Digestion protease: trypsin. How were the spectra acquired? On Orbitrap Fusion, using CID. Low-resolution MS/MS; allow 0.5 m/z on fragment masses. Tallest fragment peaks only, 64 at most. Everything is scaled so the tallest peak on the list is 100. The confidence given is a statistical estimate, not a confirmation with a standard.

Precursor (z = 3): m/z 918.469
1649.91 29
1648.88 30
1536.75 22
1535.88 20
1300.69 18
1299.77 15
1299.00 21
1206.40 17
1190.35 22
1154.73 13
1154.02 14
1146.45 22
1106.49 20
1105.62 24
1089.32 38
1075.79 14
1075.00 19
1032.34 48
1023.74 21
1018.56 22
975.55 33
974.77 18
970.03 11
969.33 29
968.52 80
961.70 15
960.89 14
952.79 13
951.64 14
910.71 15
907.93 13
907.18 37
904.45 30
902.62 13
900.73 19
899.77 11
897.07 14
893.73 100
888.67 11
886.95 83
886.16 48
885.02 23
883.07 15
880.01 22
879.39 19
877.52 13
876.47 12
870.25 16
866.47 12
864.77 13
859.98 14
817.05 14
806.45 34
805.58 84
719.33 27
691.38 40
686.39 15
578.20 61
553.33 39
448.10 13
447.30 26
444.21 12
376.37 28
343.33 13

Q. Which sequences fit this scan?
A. (+229.16)-ITFQGQNQC(+57.02)NDLHYNLMAK(+229.16) (very high)

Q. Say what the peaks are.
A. b13(2+) 893.73 | y5 805.58 | y6 968.52 | y3 578.20 | b15(2+) 1032.34 | y4 691.38 | y7(2+) 553.33 | y5 isotope 806.45 | b6 904.45 | b12 1648.88 | b12 isotope 1649.91 | y6 isotope 969.33 | y1 376.37 | b4 719.33 | y2 447.30 | y7 1105.62 | b11 isotope 1536.75 | b8 1146.45 | b7 1018.56 | b11 1535.88 | y7 isotope 1106.49 | b14(2+) 974.77 | y18(2+) 1206.40 | b17(2+) 1154.02 | b1 343.33 | b2 444.21 | a6 876.47

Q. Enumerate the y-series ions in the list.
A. y1, y2, y3, y4, y5, y6, y7 and y18.